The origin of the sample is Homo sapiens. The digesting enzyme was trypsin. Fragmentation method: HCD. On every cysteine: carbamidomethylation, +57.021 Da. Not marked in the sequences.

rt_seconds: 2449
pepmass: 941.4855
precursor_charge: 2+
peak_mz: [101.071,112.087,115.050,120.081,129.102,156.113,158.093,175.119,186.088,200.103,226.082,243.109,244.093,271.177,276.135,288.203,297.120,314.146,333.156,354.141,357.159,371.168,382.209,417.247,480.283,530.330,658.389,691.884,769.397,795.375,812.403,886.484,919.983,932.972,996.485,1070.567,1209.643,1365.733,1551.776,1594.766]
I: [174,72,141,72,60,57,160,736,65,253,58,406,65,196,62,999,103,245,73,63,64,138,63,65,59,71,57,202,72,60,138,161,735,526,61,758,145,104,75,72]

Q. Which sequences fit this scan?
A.
1. (carb)-AQAGEGVRPSPMQLELR, 0.99

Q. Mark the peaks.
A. [(101.071, "immonium Q"), (112.087, "immonium R-NH3"), (115.050, "b1"), (158.093, "y1-NH3"), (175.119, "y1"), (200.103, "internal QA"), (226.082, "b2-NH3"), (243.109, "b2"), (244.093, "internal GEG"), (271.177, "y2-NH3"), (288.203, "y2"), (297.120, "b3-NH3"), (314.146, "b3"), (354.141, "b4-NH3"), (357.159, "internal PMQ"), (371.168, "b4"), (417.247, "y3"), (530.330, "y4"), (658.389, "y5"), (691.884, "y12 2+"), (795.375, "b8-NH3"), (812.403, "b8"), (886.484, "y7"), (932.972, "p-NH3 2+"), (996.485, "b10"), (1070.567, "y9"), (1209.643, "y10-NH3"), (1365.733, "y12-NH3"), (1594.766, "b15")]

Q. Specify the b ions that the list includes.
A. b1, b2, b3, b4, b8, b10 and b15.

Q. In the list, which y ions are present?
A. y1, y2, y3, y4, y5, y7, y9 and y12.

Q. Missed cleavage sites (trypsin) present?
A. No missed sites.

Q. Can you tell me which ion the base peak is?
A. The ion y2 gives the peak at m/z 288.203; it corresponds to the last 2 residues (LR), charge 1+.